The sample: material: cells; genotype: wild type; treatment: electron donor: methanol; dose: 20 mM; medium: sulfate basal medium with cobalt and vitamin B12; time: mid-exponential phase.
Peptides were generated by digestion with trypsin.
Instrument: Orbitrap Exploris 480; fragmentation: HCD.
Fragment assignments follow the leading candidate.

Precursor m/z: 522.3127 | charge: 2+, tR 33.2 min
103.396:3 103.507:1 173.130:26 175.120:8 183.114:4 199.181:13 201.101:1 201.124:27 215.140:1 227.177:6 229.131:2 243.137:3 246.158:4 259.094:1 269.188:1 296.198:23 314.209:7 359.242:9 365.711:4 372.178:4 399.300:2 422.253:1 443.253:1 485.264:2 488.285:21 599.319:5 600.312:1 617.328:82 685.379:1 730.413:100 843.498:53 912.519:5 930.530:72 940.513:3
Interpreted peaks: y1 (175.120) | y2 (246.158) | y3 (359.242) | y4 (488.285) | y5 (617.328) | y6 (730.413) | y6++ (365.711) | y7 (843.498) | y7++ (422.253) | y8 (930.530) | b2 (201.124) | b3 (314.209) | b6 (685.379) | y2-NH3 (229.131) | y5-H2O (599.319) | y8-H2O (912.519) | b2-H2O (183.114) | b3-H2O (296.198) | a2 (173.130) | int II-CO (199.181) | int IE-CO (215.140) | int II (227.177) | int IE (243.137) | int EE (259.094) | int IEE (372.178) | int SIIE (443.253) | int IIEE (485.264)
Peptide call: ISIIEEIAR
Conf.: high
Modifications: none; Elemental formula: C46H82N12O15; Error: +8.2 ppm; Intensity explained: 97%; Bond coverage: 8 of 8; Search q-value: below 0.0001; Observed mass: 1042.611 Da